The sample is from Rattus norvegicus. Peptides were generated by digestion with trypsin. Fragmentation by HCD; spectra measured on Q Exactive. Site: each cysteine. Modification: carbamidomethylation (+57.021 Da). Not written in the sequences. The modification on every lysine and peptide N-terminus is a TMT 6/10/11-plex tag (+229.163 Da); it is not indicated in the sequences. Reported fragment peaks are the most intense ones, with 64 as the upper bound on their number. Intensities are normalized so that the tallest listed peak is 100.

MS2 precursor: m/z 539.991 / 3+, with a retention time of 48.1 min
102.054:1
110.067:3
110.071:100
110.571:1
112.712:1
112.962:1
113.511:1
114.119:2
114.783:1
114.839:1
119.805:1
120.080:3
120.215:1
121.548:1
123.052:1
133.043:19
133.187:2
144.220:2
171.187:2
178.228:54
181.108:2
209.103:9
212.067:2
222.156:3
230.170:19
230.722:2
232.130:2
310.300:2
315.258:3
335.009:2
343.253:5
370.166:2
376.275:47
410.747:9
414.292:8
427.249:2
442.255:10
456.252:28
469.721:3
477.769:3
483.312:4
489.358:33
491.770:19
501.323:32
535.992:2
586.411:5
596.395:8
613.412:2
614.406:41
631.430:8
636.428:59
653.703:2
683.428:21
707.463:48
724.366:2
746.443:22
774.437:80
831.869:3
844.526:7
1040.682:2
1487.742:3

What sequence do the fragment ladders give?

With a charge of 3+, the precursor at m/z 539.991 amounts to 1616.951 Da as a neutral molecule.

Beginning at water plus a proton (19.018), read the y ions from the C-terminus:
y1 376.275: +357.257 = K(+229.16)
y2 489.358: +113.083 = L/I
y3 636.428: +147.070 = F
y4 707.463: +71.035 = A
y5 844.526: +137.063 = H
Last y ion to whole peptide (MH+): 773.43 = a gap of unknown composition

The b series is read from the N-terminus and starts from a proton (1.007):
b1 343.253: +342.246 = L/I with the terminal +229.16
b2 414.292: +71.039 = A
b3 501.323: +87.031 = S
b4 614.406: +113.083 = L/I
b5 774.437: +160.031 = C(+57.02)

The assignment is IASLCHAFIK, and calculation gives its mass as 1616.948 Da. Telling L from I takes more than these masses.

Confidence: 99%
Interpreted peaks:
* 110.071 = Imm-H
* 120.080 = Imm-F
* 133.043 = Imm-C(cam)
* 181.108 = internal HA-CO
* 209.103 = internal HA
* 230.170 = whole tag
* 315.258 = a1+
* 343.253 = b1+
* 376.275 = y1+
* 414.292 = b2+
* 456.252 = b6++
* 483.312 = b3-H2O+
* 489.358 = y2+
* 491.770 = b7++
* 501.323 = b3+
* 586.411 = a4+
* 596.395 = b4-H2O+
* 614.406 = b4+
* 636.428 = y3+
* 707.463 = y4+
* 746.443 = a5+
* 774.437 = b5+
* 844.526 = y5+